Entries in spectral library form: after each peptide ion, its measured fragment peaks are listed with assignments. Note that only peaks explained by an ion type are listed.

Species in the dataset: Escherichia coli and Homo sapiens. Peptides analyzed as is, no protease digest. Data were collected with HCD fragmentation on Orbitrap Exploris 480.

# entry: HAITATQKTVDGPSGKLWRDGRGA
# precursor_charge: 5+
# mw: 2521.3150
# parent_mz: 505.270
110.071; 41% <imm H>
173.129; 26% <TV-CO internal>
181.109; 12% <a2>
201.123; 9% <TV internal>
209.104; 39% <b2>
215.139; 10% <IT internal>
289.159; 7% <b6-H2O++>
304.176; 8% <b3-H2O>
322.188; 16% <b3>
360.198; 14% <y4>
405.224; 11% <b4-H2O>
423.234; 10% <b4>
433.902; 27% <y12+++>
452.910; 39% <y13+++>
465.749; 18% <y8++>
467.760; 8% <b9-H2O++>
476.263; 12% <b5-H2O>
491.253; 11% <y14+++>
494.273; 26% <b5>
501.669; 25% <p-H2O^5>
501.869; 38% <p-NH3^5>
502.069; 24% <p-NH3^5 M+1>
502.266; 10% <p-NH3^5 M+2>
517.292; 7% <b10-H2O++>
529.796; 8% <y9++>
557.957; 10% <y16+++>
558.305; 61% <y10++>
577.311; 15% <b6-H2O>
583.813; 14% <b11++>
592.819; 10% <y11-H2O++>
593.311; 10% <y11-NH3++>
595.319; 17% <b6>
600.656; 18% <y17+++>
601.824; 100% <y11++>
612.325; 12% <b12++>
650.352; 23% <y12++>
678.860; 46% <y13++>
705.369; 8% <b7-H2O>
723.379; 17% <b7>
727.368; 8% <y14-H2O++>
734.387; 13% <y21+++>
736.373; 46% <y14++>
785.909; 12% <y15++>
827.423; 7% <y16-H2O++>
836.431; 17% <y16++>
Estimated probability: 99%

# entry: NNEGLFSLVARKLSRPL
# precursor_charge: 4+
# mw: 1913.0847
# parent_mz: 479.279
120.081; 64% <imm F>
143.118; 7% <GL-CO internal>
171.113; 3% <GL internal>
173.129; 8% <SL-CO internal>
201.122; 3% <SL internal>
207.113; 4% <FS-CO internal>
211.145; 4% <y2-H2O>
212.067; 7% <b2-NH3>
229.093; 8% <b2>
229.156; 4% <y2>
235.109; 3% <FS internal>
244.093; 3% <NE internal>
301.115; 3% <NEG internal>
347.231; 3% <y9+++>
358.135; 3% <b3>
398.133; 6% <b4-NH3>
413.935; 3% <y11+++>
414.268; 3% <y11+++ M+1>
415.157; 8% <b4>
462.958; 10% <y12+++>
470.807; 36% <y8++>
472.292; 4% <y4>
500.250; 5% <a5>
511.219; 4% <b5-NH3>
511.825; 3% <y9-NH3++>
519.663; 3% <y14+++>
520.340; 89% <y9++>
528.245; 4% <b5>
576.883; 48% <y10++>
585.370; 3% <y5>
611.391; 3% <y11-H2O++>
611.886; 6% <y11-NH3++>
620.399; 100% <y11++>
684.928; 6% <y12-H2O++>
685.420; 6% <y12-NH3++>
693.932; 48% <y12++>
713.468; 3% <y6>
750.475; 5% <y13++>
778.985; 10% <y14++>
Estimated probability: 99%

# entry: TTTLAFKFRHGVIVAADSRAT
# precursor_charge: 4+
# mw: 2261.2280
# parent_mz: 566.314
110.071; 9% <imm H>
115.087; 10% <AA-CO internal>
120.081; 14% <imm F>
129.102; 24% <GV-CO internal>
143.082; 8% <AA internal>
143.118; 7% <VA-CO internal>
157.097; 11% <GV internal>
171.113; 6% <VA internal>
175.108; 26% <a2>
185.092; 9% <b2-H2O>
187.144; 14% <TL-CO internal>
203.103; 19% <b2>
215.139; 8% <TL internal>
286.140; 14% <b3-H2O>
286.177; 5% <TLA internal>
399.225; 6% <b4-H2O>
434.236; 72% <y4>
549.263; 71% <y5>
620.300; 72% <y6>
630.847; 12% <b11++>
680.381; 73% <b12++>
687.389; 9% <y19+++>
691.337; 100% <y7>
727.918; 5% <b13-H2O++>
736.923; 71% <b13++>
786.457; 24% <b14++>
790.406; 26% <y8>
814.461; 5% <y15++>
821.974; 11% <b15++>
903.491; 5% <y9>
923.508; 6% <y17++>
Estimated probability: 99%